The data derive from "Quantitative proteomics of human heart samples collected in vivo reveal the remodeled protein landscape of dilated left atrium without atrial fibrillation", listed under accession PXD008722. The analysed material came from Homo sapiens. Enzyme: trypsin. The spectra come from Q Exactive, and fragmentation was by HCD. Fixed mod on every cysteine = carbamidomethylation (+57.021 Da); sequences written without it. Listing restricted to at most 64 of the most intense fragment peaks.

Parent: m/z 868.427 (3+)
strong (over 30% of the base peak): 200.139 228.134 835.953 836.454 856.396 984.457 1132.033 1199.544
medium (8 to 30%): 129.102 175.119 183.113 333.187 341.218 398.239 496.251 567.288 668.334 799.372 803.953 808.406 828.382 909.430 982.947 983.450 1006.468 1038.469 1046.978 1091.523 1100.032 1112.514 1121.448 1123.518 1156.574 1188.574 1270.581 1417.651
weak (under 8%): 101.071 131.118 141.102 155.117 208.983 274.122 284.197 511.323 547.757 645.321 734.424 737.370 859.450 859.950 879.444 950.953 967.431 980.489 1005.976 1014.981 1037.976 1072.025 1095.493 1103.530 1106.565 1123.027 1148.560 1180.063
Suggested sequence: NIIGLQM(+15.99)GTNKFASQQGMTAYGTR [confident]
Modifications: oxidation on M7; Molecular formula: C110H179N33O36S2; Monoisotopic mass: 2602.2632 Da; Cleavages seen: 18 of 23; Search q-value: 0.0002; Species: Homo sapiens; Measured neutral mass: 2602.259 Da
Fragment matches: imm. Q (101.07); y1 (175.12); a2 (200.14); b2 (228.13); IIG internal (284.20); y3 (333.19); b3 (341.22); b4 (398.24); y4 (496.25); b5 (511.32); y10-H2O(2+) (547.76); y5 (567.29); y6 (668.33); y7 (799.37); y8 (856.40); y17(2+) (909.43); y18-CH4SO(2+) (950.95); y9-NH3 (967.43); y18(2+) (982.95); y18(2+) iso1 (983.45); y9 (984.46); y19-CH4SO(2+) (1014.98); y19-H2O(2+) (1037.98); y19-NH3(2+) (1038.47); y19(2+) (1046.98); y10-NH3 (1095.49); y21-CH4SO(2+) (1100.03); y20(2+) (1103.53); y10 (1112.51); y21-H2O(2+) (1123.03); y21-NH3(2+) (1123.52); y21(2+) (1132.03); y22-CH4SO(2+) (1156.57); y22-NH3(2+) (1180.06); y22(2+) (1188.57); y11 (1199.54); y12 (1270.58); y13 (1417.65)